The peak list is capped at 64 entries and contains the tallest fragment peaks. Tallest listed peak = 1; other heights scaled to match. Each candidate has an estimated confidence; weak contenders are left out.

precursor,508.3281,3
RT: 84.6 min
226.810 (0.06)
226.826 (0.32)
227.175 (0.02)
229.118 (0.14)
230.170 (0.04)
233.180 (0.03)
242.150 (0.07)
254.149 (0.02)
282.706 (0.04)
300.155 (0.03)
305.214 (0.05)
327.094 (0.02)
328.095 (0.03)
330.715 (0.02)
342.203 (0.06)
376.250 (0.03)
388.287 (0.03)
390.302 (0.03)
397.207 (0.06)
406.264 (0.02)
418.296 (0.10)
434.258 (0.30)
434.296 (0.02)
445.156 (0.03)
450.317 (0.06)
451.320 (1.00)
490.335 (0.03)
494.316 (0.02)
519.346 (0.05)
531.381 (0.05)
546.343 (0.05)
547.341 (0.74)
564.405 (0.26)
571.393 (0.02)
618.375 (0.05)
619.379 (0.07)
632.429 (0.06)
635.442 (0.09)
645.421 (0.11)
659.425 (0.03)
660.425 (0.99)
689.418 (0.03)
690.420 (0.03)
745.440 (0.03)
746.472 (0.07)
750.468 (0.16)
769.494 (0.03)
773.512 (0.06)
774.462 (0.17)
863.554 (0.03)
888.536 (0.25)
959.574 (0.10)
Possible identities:
#1 (tmtpro)-ELLLDAIK(tmtpro), probability 0.99
PTMs: a TMTpro tag on the N-terminus and a TMTpro tag on K8
Molecular formula: C58[13C]14H125N11[15N]4O19
Monoisotopic mass: 1521.9627 Da
Organism: Bdellovibrio bacteriovorus
Neutral mass: 1521.962 Da
Residues the ladder does not order: none
Peaks accounted for: 451.320: y1 | 564.405: y2 | 282.706: y2++ | 635.442: y3 | 750.468: y4 | 863.554: y5 | 434.258: b1 | 547.341: b2 | 660.425: b3 | 773.512: b4 | 888.536: b5 | 959.574: b6 | 434.296: y1-NH3 | 406.264: a1 | 519.346: a2 | 632.429: a3 | 227.175: int(LL) | 229.118: int(LD) | 300.155: int(LDA) | 342.203: int(LLD) | 305.214: whole tag

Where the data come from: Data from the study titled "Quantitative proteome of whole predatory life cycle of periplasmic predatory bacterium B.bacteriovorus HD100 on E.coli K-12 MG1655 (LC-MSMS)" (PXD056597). The sample analysed here came from Bdellovibrio bacteriovorus HD100. Enzyme: trypsin. The peptides were measured on Orbitrap Fusion Lumos.